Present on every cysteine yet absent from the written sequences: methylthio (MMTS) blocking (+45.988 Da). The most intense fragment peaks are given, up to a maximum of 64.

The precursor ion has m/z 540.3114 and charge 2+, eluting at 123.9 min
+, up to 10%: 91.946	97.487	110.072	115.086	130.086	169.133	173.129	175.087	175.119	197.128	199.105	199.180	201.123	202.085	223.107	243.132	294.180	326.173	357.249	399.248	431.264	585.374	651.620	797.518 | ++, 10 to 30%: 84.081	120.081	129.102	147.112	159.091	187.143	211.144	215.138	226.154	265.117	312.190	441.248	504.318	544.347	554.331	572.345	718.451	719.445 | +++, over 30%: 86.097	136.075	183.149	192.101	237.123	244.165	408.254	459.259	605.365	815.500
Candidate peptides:
#1 YTPLTFLPK (99%)
Molecular formula: C54H82N10O13
Matched intensity: 77%
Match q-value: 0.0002
From protein: Phospholipid-transporting ATPase DNF1 (DNF1, P32660)
Organism: Saccharomyces cerevisiae
Precursor neutral mass: 1078.608 Da
Stretches of unproven order: Y1-T2
Peak labels: Imm-K-NH3 84.081, Imm-L/I 86.097, Imm-F 120.081, y1-H2O 129.102, y1-NH3 130.086, Imm-Y 136.075, y1 147.112, int PL-CO 183.149, int LT-CO 187.143, int LT-H2O 197.128, int TP 199.105, int PL 211.144, int LT 215.138, y2-H2O 226.154, a2 237.123, y2 244.165, b2 265.117, y5-H2O++ 294.180, int TPL 312.190, y3 357.249, y7-H2O++ 399.248, y7++ 408.254, int PLTF 459.259, y4 504.318, int PLTFL 572.345, y5 605.365, y6 718.451, y7 815.500

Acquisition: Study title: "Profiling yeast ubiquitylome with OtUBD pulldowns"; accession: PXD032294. In terms of species, the sample is from Saccharomyces cerevisiae. The sample: material: whole cell lysate, affinity pulldown eluate; medium: YPD; time: mid-exponential phase. The protease used was trypsin. The instrument used was Q Exactive.